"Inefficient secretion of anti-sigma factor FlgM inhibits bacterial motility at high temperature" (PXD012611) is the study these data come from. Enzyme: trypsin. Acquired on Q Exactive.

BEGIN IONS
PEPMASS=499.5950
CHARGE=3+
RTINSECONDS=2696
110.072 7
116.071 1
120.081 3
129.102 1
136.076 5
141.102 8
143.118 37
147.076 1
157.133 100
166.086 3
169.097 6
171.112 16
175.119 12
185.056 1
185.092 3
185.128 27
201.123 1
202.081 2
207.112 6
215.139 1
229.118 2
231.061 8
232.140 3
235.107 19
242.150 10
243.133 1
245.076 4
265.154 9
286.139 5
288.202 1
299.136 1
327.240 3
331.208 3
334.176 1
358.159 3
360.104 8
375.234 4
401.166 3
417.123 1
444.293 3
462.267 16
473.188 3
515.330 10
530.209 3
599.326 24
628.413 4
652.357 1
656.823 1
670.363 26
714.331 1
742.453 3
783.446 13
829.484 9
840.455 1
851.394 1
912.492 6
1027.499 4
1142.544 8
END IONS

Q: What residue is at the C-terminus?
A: R (arginine).

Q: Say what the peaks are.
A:
- y1+ +R, 175.119
- y2+ +I, 288.202
- y3+ +S, 375.234
- y4+ +S, 462.267
- y5+ +H, 599.326
- y6+ +A, 670.363
- y7+ +L, 783.446
- y8+ +E, 912.492
- y10+ +N(deam)D, 1142.544
- y12++ +GL, 656.823
- b2+ +AL, 185.128
- b3+ +G, 242.150
- b7+, 714.331
- y6-H2O+, 652.357
- a2+, 157.133
- internal LG-CO, 143.118
- internal LG, 171.112
- internal SI, 201.123
- internal EL-CO, 215.139
- internal LN(deam), 229.118
- internal N(deam)D, 231.061
- internal EL, 243.133
- internal DE, 245.076
- internal GLN(deam), 286.139
- internal DEL, 358.159
- internal N(deam)DE, 360.104
- internal GLN(deam)D, 401.166
- internal LN(deam)DE, 473.188
- imm(H), 110.072

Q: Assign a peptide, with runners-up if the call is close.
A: ALGLN(deam)DELAHSSIR
Estimated probability: 0.98

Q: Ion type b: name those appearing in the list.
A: b2, b3 and b7.